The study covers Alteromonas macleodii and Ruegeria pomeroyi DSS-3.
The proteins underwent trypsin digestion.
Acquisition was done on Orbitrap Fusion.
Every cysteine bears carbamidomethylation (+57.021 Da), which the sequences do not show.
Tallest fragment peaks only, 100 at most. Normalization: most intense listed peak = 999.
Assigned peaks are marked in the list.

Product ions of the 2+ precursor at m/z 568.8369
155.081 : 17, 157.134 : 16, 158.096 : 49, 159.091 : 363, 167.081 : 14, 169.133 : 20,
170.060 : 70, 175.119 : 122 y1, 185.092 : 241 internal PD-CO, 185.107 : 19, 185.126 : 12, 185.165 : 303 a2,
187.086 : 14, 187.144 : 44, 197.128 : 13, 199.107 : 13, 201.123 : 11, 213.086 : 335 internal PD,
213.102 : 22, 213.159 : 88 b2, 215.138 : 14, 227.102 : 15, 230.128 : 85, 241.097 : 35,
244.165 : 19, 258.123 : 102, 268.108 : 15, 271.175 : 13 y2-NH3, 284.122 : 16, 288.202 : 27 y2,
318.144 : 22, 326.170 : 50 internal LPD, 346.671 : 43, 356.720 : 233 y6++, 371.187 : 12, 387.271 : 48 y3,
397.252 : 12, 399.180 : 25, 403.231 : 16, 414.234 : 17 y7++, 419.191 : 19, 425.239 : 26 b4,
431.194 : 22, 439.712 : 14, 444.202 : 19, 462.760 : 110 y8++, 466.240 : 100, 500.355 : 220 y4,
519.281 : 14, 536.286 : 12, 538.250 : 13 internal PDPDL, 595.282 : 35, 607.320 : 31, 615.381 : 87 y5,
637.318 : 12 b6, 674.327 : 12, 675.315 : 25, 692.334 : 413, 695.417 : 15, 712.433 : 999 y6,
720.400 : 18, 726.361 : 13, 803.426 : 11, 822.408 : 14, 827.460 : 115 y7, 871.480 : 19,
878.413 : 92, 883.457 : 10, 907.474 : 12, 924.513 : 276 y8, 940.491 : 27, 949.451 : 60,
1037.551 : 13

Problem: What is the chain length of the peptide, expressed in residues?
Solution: 10 residues long.

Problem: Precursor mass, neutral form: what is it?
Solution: By the relation M = (m/z − 1.00728) × 2, M is 1135.659 Da.

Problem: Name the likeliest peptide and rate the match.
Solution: VLPDPDLVIR
Est. probability: 0.99
Looks chimeric with: WAWPEGYAR (2+), giving 258.123 b2, 444.202 b3, 466.240 y4, 595.282 y5, 692.334 y6, 878.413 y7, 949.451 y8